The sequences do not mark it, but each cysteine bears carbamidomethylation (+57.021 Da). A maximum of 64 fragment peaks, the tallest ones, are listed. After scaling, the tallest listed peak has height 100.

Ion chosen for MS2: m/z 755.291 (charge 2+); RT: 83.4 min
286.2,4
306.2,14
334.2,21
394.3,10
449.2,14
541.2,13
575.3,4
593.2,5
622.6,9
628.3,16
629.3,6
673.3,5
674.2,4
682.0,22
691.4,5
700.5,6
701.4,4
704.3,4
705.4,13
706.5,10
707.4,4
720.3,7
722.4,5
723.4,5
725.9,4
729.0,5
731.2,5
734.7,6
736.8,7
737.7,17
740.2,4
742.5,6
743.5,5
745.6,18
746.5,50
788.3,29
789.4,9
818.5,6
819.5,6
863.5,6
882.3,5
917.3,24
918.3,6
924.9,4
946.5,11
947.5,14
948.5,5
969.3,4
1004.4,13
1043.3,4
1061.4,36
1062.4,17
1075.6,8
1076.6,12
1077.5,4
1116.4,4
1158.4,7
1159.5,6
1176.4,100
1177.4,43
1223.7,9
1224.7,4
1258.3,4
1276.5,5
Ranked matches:
- FWDGSECSFCSK: 0.99
Modified residues: only the fixed ones | Molecular formula: C65H88N16O22S2 | Share of listed intensity explained: 66% | From protein: Neurogenic locus Notch protein (CGI_10012796, K1PXE0) | Location: 53-64 | Organism: Magallana gigas | Cleavage: one end was not made by the enzyme | Order not fixed by the main ion series: S11-K12
What each peak is:
m/z 1176.4: y10
m/z 746.5: precursor-H2O++
m/z 1177.4: y10 13C
m/z 1061.4: y9
m/z 788.3: y6
m/z 917.3: y7
m/z 682.0: y11++
m/z 334.2: b2
m/z 1062.4: y9 13C
m/z 628.3: y5
m/z 449.2: b3
m/z 306.2: a2
m/z 1004.4: y8
m/z 541.2: y4
m/z 394.3: y3
m/z 789.4: y6 13C
m/z 1158.4: y10-H2O
m/z 918.3: y7 13C
m/z 629.3: y5 13C
m/z 593.2: b5
m/z 722.4: b6
m/z 1276.5: b10
m/z 882.3: b7
m/z 1116.4: b9
m/z 575.3: b5-H2O
m/z 969.3: b8
m/z 704.3: b6-H2O
m/z 1043.3: y9-H2O

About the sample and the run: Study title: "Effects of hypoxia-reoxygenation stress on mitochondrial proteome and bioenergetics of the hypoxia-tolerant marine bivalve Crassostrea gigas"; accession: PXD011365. The biological source of the sample is Magallana gigas. Sample conditions: material: gill mitochondria; extract: phosphoprotein-enriched mitochondrial proteins. The digestion used trypsin. The experiment used CID for fragmentation. Expect fragment mass errors of up to 0.5 m/z.